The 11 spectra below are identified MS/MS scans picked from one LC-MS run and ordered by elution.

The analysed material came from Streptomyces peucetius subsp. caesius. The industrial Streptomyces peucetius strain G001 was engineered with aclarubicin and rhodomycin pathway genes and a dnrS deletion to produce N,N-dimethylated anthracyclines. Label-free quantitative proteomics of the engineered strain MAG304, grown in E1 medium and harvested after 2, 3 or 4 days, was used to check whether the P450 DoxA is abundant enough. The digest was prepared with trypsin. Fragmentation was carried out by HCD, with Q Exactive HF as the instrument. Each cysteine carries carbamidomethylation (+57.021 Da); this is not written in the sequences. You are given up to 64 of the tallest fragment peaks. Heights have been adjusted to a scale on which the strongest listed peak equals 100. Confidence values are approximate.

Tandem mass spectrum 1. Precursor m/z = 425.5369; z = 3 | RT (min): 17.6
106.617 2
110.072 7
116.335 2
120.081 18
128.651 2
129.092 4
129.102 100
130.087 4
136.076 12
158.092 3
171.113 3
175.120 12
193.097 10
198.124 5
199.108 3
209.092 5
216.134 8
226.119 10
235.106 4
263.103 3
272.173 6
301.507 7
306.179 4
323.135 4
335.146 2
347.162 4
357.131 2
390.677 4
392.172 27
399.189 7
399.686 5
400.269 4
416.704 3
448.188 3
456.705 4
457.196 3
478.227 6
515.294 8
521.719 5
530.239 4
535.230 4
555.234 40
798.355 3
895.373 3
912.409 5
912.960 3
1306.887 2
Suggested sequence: SKFDNKYGCR - 0.98
Modified residues: only the fixed ones; Calculated monoisotopic mass: 1273.5874 Da; Cleavages seen: 7 of 9
Peak annotations:
120.081  F immonium
136.076  Y immonium
158.092  y1-NH3
175.120  y1
198.124  b2-H2O
199.108  b2-NH3
216.134  b2
235.106  FD-CO internal
263.103  FD internal
335.146  y2
390.677  y6-NH3++
392.172  y3
399.189  y6++
448.188  y7-NH3++
456.705  y7++
478.227  b4
521.719  y8-NH3++
530.239  y8++
555.234  y4
895.373  y7-NH3
912.409  y7

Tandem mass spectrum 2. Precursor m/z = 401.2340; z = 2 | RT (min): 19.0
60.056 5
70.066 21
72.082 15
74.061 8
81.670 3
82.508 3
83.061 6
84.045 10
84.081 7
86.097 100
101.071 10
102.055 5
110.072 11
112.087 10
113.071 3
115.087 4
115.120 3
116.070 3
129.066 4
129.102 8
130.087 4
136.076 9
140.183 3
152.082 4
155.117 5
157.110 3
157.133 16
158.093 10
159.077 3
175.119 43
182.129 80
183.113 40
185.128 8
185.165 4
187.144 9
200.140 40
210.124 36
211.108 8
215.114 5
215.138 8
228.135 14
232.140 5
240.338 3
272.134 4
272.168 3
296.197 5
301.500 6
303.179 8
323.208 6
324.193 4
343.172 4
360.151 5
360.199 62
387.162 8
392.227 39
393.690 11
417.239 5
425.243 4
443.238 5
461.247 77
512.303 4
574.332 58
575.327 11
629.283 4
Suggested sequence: QVITGAGR - 0.99
Modified residues: none; Calculated monoisotopic mass: 800.4505 Da; Cleavages seen: 6 of 7
Peak annotations:
72.082  V immonium
74.061  T immonium
84.045  Q-NH3 immonium
86.097  L/I immonium
101.071  a1
112.087  R-NH3 immonium
129.066  GA internal
157.110  y1-H2O
158.093  y1-NH3
159.077  TG internal
175.119  y1
187.144  IT-CO internal
200.140  a2
210.124  b2-H2O
211.108  b2-NH3
215.114  y2-NH3
215.138  IT internal
228.135  b2
232.140  y2
303.179  y3
323.208  b3-H2O
324.193  b3-NH3
343.172  y4-NH3
360.199  y4
392.227  parent-H2O++
425.243  b4-NH3
443.238  y5-H2O
461.247  y5
574.332  y6

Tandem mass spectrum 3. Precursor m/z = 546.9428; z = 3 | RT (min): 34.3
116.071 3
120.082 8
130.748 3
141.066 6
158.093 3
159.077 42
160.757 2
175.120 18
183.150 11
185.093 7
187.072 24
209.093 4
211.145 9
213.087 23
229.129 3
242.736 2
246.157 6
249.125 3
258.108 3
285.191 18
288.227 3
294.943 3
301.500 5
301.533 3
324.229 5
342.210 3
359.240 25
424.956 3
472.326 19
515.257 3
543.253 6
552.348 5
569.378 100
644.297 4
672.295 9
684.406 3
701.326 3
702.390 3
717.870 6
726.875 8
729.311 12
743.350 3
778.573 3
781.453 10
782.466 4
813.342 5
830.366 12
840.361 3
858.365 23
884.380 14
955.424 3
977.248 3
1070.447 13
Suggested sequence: DAAERGEEPDPLLAR - 0.99
Modified residues: none; Calculated monoisotopic mass: 1637.8009 Da; Cleavages seen: 11 of 14
Peak annotations:
158.093  y1-NH3
159.077  a2
175.120  y1
183.150  PL-CO internal
185.093  PD-CO internal
187.072  b2
211.145  PL internal
213.087  PD internal
229.129  y2-NH3
246.157  y2
258.108  b3
285.191  y5++
324.229  PLL internal
342.210  y3-NH3
359.240  y3
472.326  y4
515.257  a5
543.253  b5
552.348  y5-NH3
569.378  y5
684.406  y6
701.326  a7
717.870  y13-H2O++
726.875  y13++
729.311  b7
781.453  y7
830.366  a8
840.361  b8-H2O
858.365  b8
955.424  b9
1070.447  b10

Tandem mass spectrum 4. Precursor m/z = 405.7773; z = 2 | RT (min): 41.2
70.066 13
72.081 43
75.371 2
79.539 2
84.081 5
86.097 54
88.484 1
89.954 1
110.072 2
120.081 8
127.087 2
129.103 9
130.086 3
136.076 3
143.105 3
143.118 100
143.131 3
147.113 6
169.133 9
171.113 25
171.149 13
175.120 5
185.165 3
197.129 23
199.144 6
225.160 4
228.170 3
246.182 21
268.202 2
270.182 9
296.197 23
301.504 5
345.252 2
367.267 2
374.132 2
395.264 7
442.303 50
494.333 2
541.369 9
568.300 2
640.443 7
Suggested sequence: GLVVPVVK - 0.99
Modified residues: none; Calculated monoisotopic mass: 809.5375 Da; Cleavages seen: 6 of 7
Peak annotations:
70.066  P immonium
72.081  V immonium
84.081  K-NH3 immonium
86.097  L/I immonium
129.103  y1-H2O
130.086  y1-NH3
143.118  a2
147.113  y1
169.133  VP-CO internal
171.113  b2
171.149  VV-CO internal
197.129  VP internal
199.144  VV internal
228.170  y2-H2O
246.182  y2
270.182  b3
296.197  VVP internal
345.252  y3
395.264  VVPV internal
442.303  y4
541.369  y5
640.443  y6

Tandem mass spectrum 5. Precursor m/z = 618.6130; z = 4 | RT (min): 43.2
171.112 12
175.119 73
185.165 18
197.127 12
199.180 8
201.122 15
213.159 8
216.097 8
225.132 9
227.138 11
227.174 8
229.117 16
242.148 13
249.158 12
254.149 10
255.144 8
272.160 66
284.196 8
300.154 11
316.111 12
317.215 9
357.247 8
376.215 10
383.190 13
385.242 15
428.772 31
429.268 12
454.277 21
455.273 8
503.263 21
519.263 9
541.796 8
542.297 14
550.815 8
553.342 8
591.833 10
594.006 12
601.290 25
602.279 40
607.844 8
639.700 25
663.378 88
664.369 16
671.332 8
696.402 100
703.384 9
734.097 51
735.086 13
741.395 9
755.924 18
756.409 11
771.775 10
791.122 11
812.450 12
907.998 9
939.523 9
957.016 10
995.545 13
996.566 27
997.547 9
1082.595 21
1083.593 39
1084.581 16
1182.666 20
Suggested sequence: TGLLVAHRLPQAATADRVVVLDR - 0.99
Modified residues: none; Calculated monoisotopic mass: 2470.4132 Da; Cleavages seen: 9 of 22
Peak annotations:
171.112  GL internal
175.119  y1
185.165  LV-CO internal
199.180  LL-CO internal
201.122  LD-CO internal
213.159  LV internal
227.174  LL internal
229.117  LD internal
254.149  b3-H2O
272.160  b3
284.196  GLL internal
357.247  a4
385.242  b4
428.772  y7++
594.006  y16+++
607.844  y11++
639.700  y17+++
663.378  y18+++
696.402  y19+++
734.097  y20+++
755.924  y14++

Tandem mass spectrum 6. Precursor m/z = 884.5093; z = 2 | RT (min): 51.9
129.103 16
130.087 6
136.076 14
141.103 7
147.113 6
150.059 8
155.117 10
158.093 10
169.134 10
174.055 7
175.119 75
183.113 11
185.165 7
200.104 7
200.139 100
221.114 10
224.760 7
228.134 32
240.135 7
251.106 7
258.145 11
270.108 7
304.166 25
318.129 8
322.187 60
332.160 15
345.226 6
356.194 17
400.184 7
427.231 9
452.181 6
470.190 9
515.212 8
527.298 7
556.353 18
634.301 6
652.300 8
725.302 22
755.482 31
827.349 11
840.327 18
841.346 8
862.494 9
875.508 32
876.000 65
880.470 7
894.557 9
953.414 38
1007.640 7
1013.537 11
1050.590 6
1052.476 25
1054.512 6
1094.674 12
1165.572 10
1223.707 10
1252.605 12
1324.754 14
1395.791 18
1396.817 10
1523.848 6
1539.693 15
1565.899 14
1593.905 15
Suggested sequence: NLQATESLRPLLSAVR - 0.90
Modified residues: none; Calculated monoisotopic mass: 1767.0003 Da; Cleavages seen: 7 of 15
Peak annotations:
158.093  y1-NH3
175.119  y1
200.104  QA internal
200.139  a2
228.134  b2
240.135  SAV-H2O internal
258.145  SAV internal
318.129  TES internal
345.226  y3
356.194  b3
427.231  b4
556.353  y10++
755.482  y7
875.508  parent-H2O++
876.000  parent-NH3++
894.557  y8-NH3
1007.640  y9-NH3
1013.537  b9
1094.674  y10-NH3
1223.707  y11-NH3
1324.754  y12-NH3
1395.791  y13-NH3
1523.848  y14-NH3
1565.899  a15
1593.905  b15

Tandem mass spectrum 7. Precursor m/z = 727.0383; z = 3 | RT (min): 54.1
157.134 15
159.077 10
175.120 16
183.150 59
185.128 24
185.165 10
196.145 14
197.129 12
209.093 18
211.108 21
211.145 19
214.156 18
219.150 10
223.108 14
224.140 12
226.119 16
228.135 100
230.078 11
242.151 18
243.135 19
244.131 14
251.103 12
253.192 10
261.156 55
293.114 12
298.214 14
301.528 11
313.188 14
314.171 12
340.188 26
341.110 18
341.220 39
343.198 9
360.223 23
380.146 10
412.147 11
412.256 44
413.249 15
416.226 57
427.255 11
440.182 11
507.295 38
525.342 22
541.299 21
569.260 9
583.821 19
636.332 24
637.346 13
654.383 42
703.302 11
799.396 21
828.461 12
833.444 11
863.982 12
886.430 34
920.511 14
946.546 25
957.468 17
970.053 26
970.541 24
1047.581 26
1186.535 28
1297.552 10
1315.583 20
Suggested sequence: VQIAIEPIEGGDASYEFVNK - 0.99
Modified residues: none; Calculated monoisotopic mass: 2178.0845 Da; Cleavages seen: 14 of 19
Peak annotations:
157.134  IA-CO internal
159.077  AS internal
183.150  PI-CO internal
185.128  IA internal
211.108  b2-NH3
211.145  PI internal
214.156  QI-CO internal
223.108  SY-CO internal
228.135  b2
230.078  GGD internal
242.151  QI internal
243.135  IE internal
244.131  y2-NH3
251.103  SY internal
261.156  y2
293.114  YE internal
298.214  IAI internal
313.188  QIA internal
314.171  AIE internal
340.188  IEP internal
341.220  b3
343.198  y3-NH3
360.223  y3
380.146  SYE internal
412.256  b4
427.255  IAIE internal
440.182  YEF internal
507.295  y4
525.342  b5
569.260  PIEGGD internal
636.332  y5
637.346  b6-NH3
654.383  b6
799.396  y6
886.430  y7
957.468  y8
1186.535  y11
1297.552  y12-H2O
1315.583  y12

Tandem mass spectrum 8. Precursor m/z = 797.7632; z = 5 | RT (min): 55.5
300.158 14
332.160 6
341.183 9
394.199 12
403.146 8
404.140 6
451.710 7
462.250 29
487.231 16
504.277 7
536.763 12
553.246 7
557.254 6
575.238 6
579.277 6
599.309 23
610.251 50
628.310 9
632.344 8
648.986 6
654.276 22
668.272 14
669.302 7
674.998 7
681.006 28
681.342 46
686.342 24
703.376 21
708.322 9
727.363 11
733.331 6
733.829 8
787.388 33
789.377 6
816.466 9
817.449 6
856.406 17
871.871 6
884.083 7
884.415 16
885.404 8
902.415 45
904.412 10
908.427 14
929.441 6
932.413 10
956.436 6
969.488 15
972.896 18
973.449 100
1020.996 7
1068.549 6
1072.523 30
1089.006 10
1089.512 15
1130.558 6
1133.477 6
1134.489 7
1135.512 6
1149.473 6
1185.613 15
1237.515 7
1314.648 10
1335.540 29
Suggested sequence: SDTKFESHCGWPSFYDPKDTDAVELVADTSHGMVR - 0.90
Modified residues: only the fixed ones; Calculated monoisotopic mass: 3983.7731 Da; Cleavages seen: 16 of 34
Peak annotations:
300.158  y5++
332.160  PSF internal
341.183  DPK internal
394.199  y7++
403.146  DTDA internal
404.140  CGW internal
451.710  y8++
462.250  y4
487.231  y9++
536.763  y10++
557.254  PKDTD internal
575.238  b10++
579.277  b5
599.309  y5
610.251  PSFYD internal
668.272  b11++
681.006  y19+++
681.342  y19+++ isotope
686.342  y6
708.322  b6
787.388  y7
884.083  y24+++
884.415  y8-H2O
902.415  y8
904.412  a8
908.427  y17++
932.413  b8
956.436  y9-NH3
972.896  b16++
973.449  y9
1020.996  y19++
1072.523  y10
1149.473  b10
1185.613  y11
1314.648  y12
1335.540  b11

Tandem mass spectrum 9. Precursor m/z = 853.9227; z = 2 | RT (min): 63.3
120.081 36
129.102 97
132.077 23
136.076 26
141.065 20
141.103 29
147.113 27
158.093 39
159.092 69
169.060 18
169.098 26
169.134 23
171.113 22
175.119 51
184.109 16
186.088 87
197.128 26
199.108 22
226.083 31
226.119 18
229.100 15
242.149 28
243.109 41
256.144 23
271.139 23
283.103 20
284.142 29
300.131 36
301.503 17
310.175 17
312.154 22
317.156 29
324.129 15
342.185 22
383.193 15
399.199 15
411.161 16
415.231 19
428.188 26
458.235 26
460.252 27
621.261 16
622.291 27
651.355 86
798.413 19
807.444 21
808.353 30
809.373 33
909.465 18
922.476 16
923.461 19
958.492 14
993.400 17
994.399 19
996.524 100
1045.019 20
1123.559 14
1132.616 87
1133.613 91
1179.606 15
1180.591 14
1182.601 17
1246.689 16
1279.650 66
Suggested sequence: NANQPWPTFPMLYK - 0.99
Modified residues: none; Calculated monoisotopic mass: 1705.8286 Da; Cleavages seen: 9 of 13
Peak annotations:
120.081  F immonium
129.102  y1-H2O
136.076  Y immonium
147.113  y1
158.093  a2
159.092  W immonium
169.060  b2-NH3
186.088  b2
283.103  b3-NH3
300.131  b3
310.175  y2
342.185  PML internal
411.161  b4-NH3
428.188  b4
651.355  y5
798.413  y6
996.524  y8
1182.601  y9
1279.650  y10

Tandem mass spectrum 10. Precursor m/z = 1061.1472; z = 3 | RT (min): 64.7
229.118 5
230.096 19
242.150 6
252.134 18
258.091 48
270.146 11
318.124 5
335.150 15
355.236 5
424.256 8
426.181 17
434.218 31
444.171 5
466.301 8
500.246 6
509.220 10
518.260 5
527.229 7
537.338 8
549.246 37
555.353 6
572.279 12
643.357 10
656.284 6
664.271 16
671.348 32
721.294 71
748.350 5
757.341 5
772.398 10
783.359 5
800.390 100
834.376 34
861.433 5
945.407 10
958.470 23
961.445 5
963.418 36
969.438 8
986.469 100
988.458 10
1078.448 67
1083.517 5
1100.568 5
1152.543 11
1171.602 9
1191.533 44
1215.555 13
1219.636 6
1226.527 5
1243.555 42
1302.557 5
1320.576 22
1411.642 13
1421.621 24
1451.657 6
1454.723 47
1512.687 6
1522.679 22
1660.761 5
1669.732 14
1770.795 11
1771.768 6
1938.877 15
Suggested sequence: NRETAVEWPCPATFTTEIDELGDDVCR - 0.99
Modified residues: only the fixed ones; Calculated monoisotopic mass: 3180.4128 Da; Cleavages seen: 20 of 26
Peak annotations:
229.118  VE internal
230.096  PC-CO internal
252.134  PAT-H2O internal
258.091  PC internal
270.146  PAT internal
318.124  y2-NH3
335.150  y2
426.181  PCPA internal
434.218  y3
444.171  WPC internal
518.260  PATFT internal
527.229  PCPAT internal
549.246  y4
572.279  b5
664.271  y5
671.348  b6
721.294  y6
772.398  a7
783.359  b7-NH3
800.390  b7
834.376  y7
945.407  y8-H2O
958.470  a8
963.418  y8
969.438  b8-NH3
986.469  b8
1078.448  y9
1083.517  b9
1191.533  y10
1215.555  a10
1226.527  b10-NH3
1243.555  b10
1302.557  y11-H2O
1320.576  y11
1411.642  b12
1421.621  y12
1512.687  b13
1522.679  y13
1669.732  y14
1770.795  y15
1938.877  y17

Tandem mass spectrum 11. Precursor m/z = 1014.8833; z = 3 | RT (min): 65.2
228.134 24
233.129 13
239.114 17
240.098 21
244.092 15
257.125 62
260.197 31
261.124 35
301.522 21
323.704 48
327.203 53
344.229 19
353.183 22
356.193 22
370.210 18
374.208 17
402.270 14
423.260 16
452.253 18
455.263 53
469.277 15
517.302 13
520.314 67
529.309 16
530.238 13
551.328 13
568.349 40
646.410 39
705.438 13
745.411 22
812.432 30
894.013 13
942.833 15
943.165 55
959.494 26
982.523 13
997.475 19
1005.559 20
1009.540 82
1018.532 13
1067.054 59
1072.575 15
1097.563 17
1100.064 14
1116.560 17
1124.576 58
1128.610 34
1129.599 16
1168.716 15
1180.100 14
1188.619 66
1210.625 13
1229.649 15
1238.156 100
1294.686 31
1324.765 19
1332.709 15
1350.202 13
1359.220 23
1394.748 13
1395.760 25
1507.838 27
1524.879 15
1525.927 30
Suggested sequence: VVQQIVKDDGTVAAEISGVAGMLDLTTRR - 0.90
Modified residues: none; Calculated monoisotopic mass: 3041.6179 Da; Cleavages seen: 10 of 28
Peak annotations:
228.134  VQ internal
257.125  QQ internal
323.704  y5++
327.203  b3
356.193  VQQ internal
370.210  QQI internal
455.263  b4
469.277  VQQI internal
551.328  b5-NH3
568.349  b5
646.410  y5
745.411  y14++
982.523  b20-NH3++
1005.559  y8
1009.540  y20++
1067.054  y21++
1124.576  y22++
1180.100  y23-NH3++
1188.619  y23++
1229.649  y24-NH3++
1238.156  y24++
1294.686  y25++
1350.202  y26-NH3++